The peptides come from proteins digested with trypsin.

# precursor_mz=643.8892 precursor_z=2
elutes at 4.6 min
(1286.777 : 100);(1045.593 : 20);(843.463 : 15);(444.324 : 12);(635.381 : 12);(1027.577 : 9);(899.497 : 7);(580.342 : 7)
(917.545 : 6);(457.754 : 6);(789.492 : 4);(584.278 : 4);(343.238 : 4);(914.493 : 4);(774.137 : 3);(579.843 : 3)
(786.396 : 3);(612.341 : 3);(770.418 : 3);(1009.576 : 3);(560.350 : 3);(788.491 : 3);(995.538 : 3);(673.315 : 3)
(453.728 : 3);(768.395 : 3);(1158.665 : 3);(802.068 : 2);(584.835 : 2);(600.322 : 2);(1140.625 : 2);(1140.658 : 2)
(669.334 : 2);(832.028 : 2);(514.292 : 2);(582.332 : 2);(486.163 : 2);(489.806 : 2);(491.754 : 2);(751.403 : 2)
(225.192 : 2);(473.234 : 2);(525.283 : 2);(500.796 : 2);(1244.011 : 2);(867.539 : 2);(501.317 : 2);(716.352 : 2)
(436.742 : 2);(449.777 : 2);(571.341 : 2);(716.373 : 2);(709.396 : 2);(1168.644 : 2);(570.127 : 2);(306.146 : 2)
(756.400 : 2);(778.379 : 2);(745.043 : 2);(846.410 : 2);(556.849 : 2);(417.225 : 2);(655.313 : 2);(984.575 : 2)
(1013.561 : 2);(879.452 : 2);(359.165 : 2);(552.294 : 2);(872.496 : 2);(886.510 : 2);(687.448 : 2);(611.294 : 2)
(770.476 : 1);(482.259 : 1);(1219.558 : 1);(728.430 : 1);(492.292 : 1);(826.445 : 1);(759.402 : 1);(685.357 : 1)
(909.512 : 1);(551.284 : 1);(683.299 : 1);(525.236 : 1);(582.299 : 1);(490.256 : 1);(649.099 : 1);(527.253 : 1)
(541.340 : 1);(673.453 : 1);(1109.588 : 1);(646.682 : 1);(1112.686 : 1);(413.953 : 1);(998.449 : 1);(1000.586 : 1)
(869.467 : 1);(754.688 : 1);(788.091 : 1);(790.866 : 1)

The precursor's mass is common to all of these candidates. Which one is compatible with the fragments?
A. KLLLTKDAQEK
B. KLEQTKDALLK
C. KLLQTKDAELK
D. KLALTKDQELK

The peptide is KLEQTKDALLK (B).

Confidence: 98%
Peak annotations:
444.324 → y4
687.448 → y6
788.491 → y7
1045.593 → y9
1158.665 → y10
579.843 → y10++
728.430 → b6
843.463 → b7
914.493 → b8
457.754 → b8++
1027.577 → b9
514.292 → b9++
1140.658 → b10
541.340 → y5-H2O
770.476 → y7-H2O
449.777 → y8-H2O++
482.259 → b4-NH3
582.332 → b5-H2O
826.445 → b7-NH3
1009.576 → b9-H2O
343.238 → a3
635.381 → parent-NH3++
1286.777 → parent